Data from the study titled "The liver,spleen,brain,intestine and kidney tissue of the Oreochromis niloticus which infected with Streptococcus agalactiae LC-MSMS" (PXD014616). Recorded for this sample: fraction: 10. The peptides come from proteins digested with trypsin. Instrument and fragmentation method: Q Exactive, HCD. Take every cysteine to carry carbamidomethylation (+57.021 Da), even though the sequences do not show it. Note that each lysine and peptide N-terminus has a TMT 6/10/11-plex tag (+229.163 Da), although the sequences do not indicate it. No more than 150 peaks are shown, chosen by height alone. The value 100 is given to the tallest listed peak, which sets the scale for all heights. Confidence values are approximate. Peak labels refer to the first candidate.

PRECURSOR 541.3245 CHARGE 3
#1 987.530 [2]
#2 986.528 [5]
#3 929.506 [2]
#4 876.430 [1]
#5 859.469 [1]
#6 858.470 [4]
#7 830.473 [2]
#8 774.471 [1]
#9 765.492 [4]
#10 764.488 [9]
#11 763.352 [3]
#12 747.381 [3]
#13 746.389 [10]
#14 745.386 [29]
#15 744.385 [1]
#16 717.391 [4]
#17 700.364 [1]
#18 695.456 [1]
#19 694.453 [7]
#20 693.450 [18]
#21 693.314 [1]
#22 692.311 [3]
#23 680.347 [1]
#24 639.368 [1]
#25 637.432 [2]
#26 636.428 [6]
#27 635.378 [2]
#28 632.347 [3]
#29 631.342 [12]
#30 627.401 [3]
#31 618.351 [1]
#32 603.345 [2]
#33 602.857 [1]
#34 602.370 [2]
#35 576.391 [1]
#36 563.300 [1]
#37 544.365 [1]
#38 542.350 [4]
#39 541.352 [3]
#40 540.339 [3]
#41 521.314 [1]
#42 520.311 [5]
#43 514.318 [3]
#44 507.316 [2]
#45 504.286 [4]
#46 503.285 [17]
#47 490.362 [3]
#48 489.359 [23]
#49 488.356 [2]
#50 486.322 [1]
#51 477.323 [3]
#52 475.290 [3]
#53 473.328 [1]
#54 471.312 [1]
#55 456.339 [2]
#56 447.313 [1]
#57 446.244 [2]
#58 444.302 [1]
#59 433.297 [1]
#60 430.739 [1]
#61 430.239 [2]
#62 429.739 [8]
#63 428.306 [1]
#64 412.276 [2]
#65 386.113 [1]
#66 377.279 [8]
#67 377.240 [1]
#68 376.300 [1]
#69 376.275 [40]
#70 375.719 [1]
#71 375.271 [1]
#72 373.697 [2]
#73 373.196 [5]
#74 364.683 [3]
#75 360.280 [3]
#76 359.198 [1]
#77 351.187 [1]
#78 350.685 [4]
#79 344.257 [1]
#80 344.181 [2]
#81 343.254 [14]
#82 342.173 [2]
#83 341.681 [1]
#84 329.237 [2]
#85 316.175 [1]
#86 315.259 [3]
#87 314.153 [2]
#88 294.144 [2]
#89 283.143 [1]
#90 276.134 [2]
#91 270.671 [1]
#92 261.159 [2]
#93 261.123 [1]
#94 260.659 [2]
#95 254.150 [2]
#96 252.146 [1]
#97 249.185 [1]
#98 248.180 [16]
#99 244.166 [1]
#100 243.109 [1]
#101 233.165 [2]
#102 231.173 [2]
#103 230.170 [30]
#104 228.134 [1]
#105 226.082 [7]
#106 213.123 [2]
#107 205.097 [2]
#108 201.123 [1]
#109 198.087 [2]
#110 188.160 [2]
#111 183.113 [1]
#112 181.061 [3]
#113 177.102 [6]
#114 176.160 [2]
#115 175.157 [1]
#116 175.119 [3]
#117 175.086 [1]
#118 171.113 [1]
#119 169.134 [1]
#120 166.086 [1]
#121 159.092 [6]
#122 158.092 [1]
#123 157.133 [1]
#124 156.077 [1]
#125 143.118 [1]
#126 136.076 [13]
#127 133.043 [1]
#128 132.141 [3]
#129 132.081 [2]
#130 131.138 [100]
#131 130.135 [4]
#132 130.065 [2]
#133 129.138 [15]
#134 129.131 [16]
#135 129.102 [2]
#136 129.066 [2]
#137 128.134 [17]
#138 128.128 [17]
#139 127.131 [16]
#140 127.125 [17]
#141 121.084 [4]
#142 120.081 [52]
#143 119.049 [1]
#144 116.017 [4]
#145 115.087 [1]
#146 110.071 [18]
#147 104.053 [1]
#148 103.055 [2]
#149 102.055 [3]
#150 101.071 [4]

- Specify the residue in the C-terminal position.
  Lysine, i.e. K.

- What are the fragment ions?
  376.275 -> y1, 489.359 -> y2, 636.428 -> y3, 693.450 -> y4, 764.488 -> y5, 343.254 -> b1, 503.285 -> b2, 631.342 -> b3, 745.386 -> b4, 858.470 -> b5, 929.506 -> b6, 986.528 -> b7, 315.259 -> a1, 475.290 -> a2, 603.345 -> a3, 717.391 -> a4, 830.473 -> a5, 129.066 -> int(AG), 177.102 -> int(GF-CO), 205.097 -> int(GF), 228.134 -> int(NL), 233.165 -> int(FL-CO), 243.109 -> int(QN), 261.159 -> int(FL), 276.134 -> int(AGF), 101.071 -> immonium Q, 120.081 -> immonium F, 133.043 -> immonium C(cam), 230.170 -> whole tag, 127.125 -> reporter, 127.131 -> reporter, 128.128 -> reporter, 128.134 -> reporter, 129.131 -> reporter, 129.138 -> reporter, 130.135 -> reporter, 131.138 -> reporter, 121.084 -> immonium F isotope, 132.141 -> reporter isotope, 231.173 -> whole tag isotope, 344.257 -> b1 isotope, 377.279 -> y1 isotope, 490.362 -> y2 isotope, 504.286 -> b2 isotope, 632.347 -> b3 isotope, 637.432 -> y3 isotope, 694.453 -> y4 isotope, 695.456 -> y4 2nd isotope, 746.389 -> b4 isotope, 765.492 -> y5 isotope, 859.469 -> b5 isotope, 987.530 -> b7 isotope

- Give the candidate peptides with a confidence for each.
  LCQNLAGFLK
Confidence: 0.90
Alternative assignments: none